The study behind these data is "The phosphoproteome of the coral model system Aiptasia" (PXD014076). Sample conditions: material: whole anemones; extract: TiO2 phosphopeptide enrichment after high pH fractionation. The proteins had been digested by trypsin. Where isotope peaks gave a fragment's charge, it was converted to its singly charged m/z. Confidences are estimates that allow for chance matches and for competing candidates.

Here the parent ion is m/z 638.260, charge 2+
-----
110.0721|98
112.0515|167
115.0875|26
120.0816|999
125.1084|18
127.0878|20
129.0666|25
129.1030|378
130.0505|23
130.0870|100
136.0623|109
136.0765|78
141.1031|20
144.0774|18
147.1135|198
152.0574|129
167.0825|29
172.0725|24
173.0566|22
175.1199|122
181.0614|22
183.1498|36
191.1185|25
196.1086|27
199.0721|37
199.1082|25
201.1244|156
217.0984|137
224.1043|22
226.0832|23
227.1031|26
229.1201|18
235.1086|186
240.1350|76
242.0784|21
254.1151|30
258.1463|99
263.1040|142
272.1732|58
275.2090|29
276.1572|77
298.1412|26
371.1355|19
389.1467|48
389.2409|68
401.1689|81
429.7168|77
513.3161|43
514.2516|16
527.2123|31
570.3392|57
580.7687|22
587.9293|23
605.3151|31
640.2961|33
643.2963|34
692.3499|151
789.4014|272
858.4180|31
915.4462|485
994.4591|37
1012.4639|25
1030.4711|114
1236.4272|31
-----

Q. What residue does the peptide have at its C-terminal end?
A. Lysine, i.e. K.

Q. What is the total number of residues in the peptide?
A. Length: 11 residues.

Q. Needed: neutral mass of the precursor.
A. The calculation (m/z − 1.00728) × 2 returns 1274.505 Da.

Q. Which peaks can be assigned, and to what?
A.
mz,ion
147.1135,y1 +K
276.1572,y2 +E
389.2409,y3 +I
605.3151,y5 +SE
692.3499,y6 +S
789.4014,y7 +P
263.1040,b2 +FD
129.1030,y1-H2O
130.0870,y1-NH3
258.1463,y2-H2O
858.4180,y8-H3PO4
429.7168,y8-H3PO4^2
915.4462,y9-H3PO4
1030.4711,y10-H3PO4
389.1467,b4-H3PO4
235.1086,a2
173.0566,internal DG
401.1689,internal PSSE
514.2516,internal PSSEI
643.2963,internal PSSEIE
120.0816,imm. F

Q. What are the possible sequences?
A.
  FDGS(ph)PSSEIEK - 99%

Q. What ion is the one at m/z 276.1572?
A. Peak at m/z 276.1572, assigned y2: the last 2 residues (EK), charge 1+.

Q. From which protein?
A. Dedicator of cytokinesis protein 11-like (A0A913YNH9), residues 1017 to 1027.